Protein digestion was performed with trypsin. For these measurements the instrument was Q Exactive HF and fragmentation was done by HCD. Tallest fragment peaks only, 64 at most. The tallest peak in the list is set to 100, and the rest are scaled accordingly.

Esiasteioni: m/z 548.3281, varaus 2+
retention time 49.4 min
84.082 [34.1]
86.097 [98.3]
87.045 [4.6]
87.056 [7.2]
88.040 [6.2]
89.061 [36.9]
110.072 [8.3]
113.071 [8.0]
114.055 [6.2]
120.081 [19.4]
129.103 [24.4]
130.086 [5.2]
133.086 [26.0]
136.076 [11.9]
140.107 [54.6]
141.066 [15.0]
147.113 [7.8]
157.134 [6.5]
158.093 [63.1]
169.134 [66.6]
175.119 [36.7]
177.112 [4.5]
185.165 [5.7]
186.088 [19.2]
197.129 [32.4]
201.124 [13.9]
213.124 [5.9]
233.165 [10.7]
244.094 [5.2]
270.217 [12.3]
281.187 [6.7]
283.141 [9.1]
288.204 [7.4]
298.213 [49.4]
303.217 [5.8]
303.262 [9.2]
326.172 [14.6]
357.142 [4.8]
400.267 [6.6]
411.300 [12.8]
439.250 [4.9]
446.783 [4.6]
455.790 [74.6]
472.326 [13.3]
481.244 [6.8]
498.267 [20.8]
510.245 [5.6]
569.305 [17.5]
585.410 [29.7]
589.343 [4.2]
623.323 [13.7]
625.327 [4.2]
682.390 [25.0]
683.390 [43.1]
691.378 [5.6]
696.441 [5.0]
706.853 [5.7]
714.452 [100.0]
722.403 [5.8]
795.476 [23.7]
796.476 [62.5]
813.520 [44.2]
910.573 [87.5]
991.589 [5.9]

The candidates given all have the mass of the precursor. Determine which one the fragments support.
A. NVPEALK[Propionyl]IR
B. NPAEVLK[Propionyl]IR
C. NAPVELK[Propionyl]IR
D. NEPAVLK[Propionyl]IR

Answer C: NAPVELK[Propionyl]IR.

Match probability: 0.90
Peak identities: L/I immonium = 86.097 | a1 = 87.056 | a2 = 158.093 | PV-CO internal = 169.134 | y1 = 175.119 | b2 = 186.088 | PV internal = 197.129 | LK[Propionyl]-CO internal = 270.217 | b3 = 283.141 | y2 = 288.204 | LK[Propionyl] internal = 298.213 | PVE internal = 326.172 | LK[Propionyl]I internal = 411.300 | y7-H2O 2+ = 446.783 | y7 2+ = 455.790 | y3 = 472.326 | y4 = 585.410 | y5-H2O = 696.441 | y5 = 714.452 | y6 = 813.520 | y7 = 910.573